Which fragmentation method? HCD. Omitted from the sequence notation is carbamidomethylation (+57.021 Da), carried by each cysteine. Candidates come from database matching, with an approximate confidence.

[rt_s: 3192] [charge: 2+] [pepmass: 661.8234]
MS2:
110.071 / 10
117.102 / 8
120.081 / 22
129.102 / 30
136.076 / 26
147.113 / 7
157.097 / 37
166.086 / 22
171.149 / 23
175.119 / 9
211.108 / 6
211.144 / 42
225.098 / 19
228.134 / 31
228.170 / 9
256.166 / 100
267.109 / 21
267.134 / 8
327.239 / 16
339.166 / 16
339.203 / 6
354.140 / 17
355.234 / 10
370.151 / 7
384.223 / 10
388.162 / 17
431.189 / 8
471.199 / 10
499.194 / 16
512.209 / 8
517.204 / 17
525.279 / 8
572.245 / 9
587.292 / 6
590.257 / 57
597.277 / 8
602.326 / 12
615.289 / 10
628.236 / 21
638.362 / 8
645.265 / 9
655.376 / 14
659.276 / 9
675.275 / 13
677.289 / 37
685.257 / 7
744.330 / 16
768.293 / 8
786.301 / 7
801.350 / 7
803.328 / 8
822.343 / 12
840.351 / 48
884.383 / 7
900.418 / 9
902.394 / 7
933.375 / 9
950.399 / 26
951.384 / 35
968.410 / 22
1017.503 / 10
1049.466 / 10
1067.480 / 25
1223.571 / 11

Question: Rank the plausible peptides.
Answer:
1. VGVVQYSHEGTF: 99%

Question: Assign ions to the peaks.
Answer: y(1)+ (166.086), y(2)+ (267.134), y(5)+ (590.257), y(6)+ (677.289), y(7)+ (840.351), y(8)+ (968.410), y(9)+ (1067.480), y(11)+ (1223.571), b(2)+ (157.097), b(3)+ (256.166), b(4)+ (355.234), y(5)-H2O+ (572.245), y(6)-H2O+ (659.276), y(7)-H2O+ (822.343), y(8)-H2O+ (950.399), y(8)-NH3+ (951.384), y(9)-H2O+ (1049.466), a(2)+ (129.102), a(3)+ (228.170), a(4)+ (327.239), int. SH (225.098), int. VQ (228.134), int. HE (267.109), int. SHE (354.140), int. YSH-H2O (370.151), int. GVVQ (384.223), int. YSH (388.162), int. YSHE (517.204), H immonium (110.071), F immonium (120.081), Y immonium (136.076)